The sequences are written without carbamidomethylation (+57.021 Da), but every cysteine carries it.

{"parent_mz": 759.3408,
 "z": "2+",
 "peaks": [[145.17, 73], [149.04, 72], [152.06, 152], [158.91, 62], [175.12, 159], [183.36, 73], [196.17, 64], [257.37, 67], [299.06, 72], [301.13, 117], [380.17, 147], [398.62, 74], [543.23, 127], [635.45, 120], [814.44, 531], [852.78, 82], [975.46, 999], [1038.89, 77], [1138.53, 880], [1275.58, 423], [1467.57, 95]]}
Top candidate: NQHYCPTVN[Deamidated]VER
Confidence: fair, 65%
Runners-up: something else [speculative, 35%]
Precursor neutral mass: 1516.667 Da
Interpreted peaks: y(1) (175.12), HY internal (301.13), b(3) (380.17), b(4) (543.23), y(8) (975.46), y(9) (1138.53), y(10) (1275.58)

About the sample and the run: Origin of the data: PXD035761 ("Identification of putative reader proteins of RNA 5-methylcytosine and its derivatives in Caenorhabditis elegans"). The sample originates from Caenorhabditis elegans. The sample: material: whole worm lysate, RNA bait pulldown; time: gravid adult; medium: NGM plates with E. coli HB101. The enzyme used for digestion was trypsin. The instrument used was Q Exactive. Peaks come from MaxQuant's processed lists, in which most multiply charged fragments are given as 1+.